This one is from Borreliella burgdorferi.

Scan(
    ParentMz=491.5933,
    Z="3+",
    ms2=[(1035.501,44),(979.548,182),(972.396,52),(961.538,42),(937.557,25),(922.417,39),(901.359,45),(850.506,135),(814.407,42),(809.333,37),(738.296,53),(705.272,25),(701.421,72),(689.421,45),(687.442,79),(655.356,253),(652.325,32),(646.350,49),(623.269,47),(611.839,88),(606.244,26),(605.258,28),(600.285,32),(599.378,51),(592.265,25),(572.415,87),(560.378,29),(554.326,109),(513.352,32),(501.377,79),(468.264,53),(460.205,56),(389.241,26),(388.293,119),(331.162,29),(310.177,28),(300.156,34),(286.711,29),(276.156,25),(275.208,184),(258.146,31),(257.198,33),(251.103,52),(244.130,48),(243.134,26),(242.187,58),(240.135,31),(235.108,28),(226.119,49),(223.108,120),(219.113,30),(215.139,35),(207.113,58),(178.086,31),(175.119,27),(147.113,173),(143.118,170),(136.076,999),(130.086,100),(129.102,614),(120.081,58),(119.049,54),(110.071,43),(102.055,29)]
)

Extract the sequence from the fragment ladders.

Converting the precursor at m/z 491.5933 (3+) to neutral mass gives 1471.758 Da.

y-ion ladder, read starting at the C-terminus, from H2O plus a proton (19.018):
y1 147.113: +128.095 = K
y2 275.208: +128.095 = K
y3 388.293: +113.085 = L/I
y4 501.377: +113.084 = L/I
y5 572.415: +71.038 = A
y6 687.442: +115.027 = D
y7 850.506: +163.064 = Y
y8 979.548: +129.042 = E
Intact peptide (MH+) less the final y ion: 493.22 = residues left unassigned

b-ion ladder, read starting at the N-terminus, from a single proton (1.007):
b2 251.103: +250.096 = a mass that would fit S + Y
b(n) 623.269: +372.166 = possibly W + W
b(n) 901.359: +278.090 = a mass that would fit D + Y, or F + M, or M + M(+15.99)
b(n) 972.396: +71.037 = A

Joining the ladders at b 251.103 and y 979.548: 243.12 = a mass that would fit D + K, or R + S

So far the sequence reads [gap 250.096][gap 243.12]EYDALLKK, with masses in place of the unread parts. L is written for L/I.

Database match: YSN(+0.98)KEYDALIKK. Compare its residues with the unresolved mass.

250.096 Da is YS, whose residues add up to 250.095.
243.12 Da is N(+0.98)K, whose residues add up to 243.122.
Calculated mass 1471.756 Da; observed 1471.758 Da.

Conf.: almost certain
Ions assigned: 136.076 Y immonium | 129.102 y1-H2O | 655.356 y11++ | 275.208 y2 | 979.548 y8 | 147.113 y1 | 850.506 y7 | 223.108 a2 | 388.293 y3 | 554.326 y9++ | 130.086 y1-NH3 | 611.839 y10++ | 572.415 y5 | 501.377 y4 | 687.442 y6 | 242.187 internal IK | 460.205 internal SN(+0.98)KE | 251.103 b2 | 972.396 b8 | 646.350 y11-H2O++ | 244.130 internal N(+0.98)K | 623.269 b5 | 901.359 b7 | 961.538 y8-H2O | 300.156 internal DAL | 257.198 y2-H2O | 240.135 internal KE-H2O | 258.146 internal KE | 102.055 E immonium | 286.711 y5++ | 331.162 internal SN(+0.98)K | 605.258 b5-H2O | 606.244 b5-NH3